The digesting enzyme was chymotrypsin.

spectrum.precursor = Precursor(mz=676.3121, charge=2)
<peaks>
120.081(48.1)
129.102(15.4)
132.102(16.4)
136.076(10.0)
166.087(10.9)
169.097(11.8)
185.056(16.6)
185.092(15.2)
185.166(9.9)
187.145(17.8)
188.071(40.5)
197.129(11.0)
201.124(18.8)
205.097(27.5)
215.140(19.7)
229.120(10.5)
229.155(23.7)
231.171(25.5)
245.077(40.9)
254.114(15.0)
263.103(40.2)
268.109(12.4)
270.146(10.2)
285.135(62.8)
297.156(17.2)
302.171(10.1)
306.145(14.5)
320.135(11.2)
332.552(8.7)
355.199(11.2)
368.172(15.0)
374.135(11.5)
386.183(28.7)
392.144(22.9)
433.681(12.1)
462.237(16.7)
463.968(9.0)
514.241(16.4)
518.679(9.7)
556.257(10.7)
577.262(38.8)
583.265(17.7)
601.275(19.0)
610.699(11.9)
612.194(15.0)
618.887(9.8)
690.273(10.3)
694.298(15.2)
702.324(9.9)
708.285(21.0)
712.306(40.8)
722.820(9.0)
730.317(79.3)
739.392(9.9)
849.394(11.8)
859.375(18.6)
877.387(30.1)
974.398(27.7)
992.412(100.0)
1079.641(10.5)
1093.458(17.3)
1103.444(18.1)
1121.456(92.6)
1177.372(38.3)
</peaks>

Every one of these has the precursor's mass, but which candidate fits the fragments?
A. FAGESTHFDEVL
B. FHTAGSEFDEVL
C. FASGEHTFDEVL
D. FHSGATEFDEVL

Candidate B, FHTAGSEFDEVL.

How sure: 99%
Ions assigned: y1 (132.102), y2 (231.171), b2 (285.135), b3 (386.183), b5 (514.241), b6 (601.275), b7 (730.317), b8 (877.387), b9 (992.412), b10 (1121.456), b3-H2O (368.172), b6-H2O (583.265), b7-H2O (712.306), b8-H2O (859.375), b9-H2O (974.398), b10-H2O (1103.444), a7 (702.324), a8 (849.394), a10 (1093.458), int. EV-CO (201.124), int. EV (229.120), int. DE (245.077), int. FD (263.103), int. EFD-H2O (374.135), int. EFD (392.144), imm. F (120.081)